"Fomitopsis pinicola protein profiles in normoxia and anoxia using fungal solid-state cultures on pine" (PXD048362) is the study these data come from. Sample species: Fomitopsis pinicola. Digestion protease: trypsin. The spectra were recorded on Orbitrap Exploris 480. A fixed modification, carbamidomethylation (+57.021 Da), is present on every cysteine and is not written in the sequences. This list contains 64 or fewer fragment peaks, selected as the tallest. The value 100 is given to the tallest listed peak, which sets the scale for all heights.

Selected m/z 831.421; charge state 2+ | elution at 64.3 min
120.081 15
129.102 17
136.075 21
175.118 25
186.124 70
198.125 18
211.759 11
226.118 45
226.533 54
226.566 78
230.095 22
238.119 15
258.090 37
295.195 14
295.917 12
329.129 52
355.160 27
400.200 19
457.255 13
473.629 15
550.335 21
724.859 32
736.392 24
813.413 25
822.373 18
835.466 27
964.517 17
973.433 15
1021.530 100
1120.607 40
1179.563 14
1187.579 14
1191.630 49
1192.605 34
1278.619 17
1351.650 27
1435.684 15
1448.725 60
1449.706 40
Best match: NVPCAVGEVGEIYVR
Match confidence: 99%
Theoretical neutral mass: 1660.8243 Da
Cleavages seen: 10 of 14
Observed mass: 1660.827 Da
Order not shown by the fragments: N1-V2, G10-E11, I12-V14
Peak identities: 175.12 [y1]; 550.34 [y4]; 736.39 [y6]; 835.47 [y7]; 964.52 [y8]; 1021.53 [y9]; 1120.61 [y10]; 1191.63 [y11]; 1351.65 [y12]; 1448.73 [y13]; 724.86 [y13^2+]; 186.12 [a2]; 230.10 [int. PC-CO]; 258.09 [int. PC]; 329.13 [int. PCA]; 136.08 [Y immonium]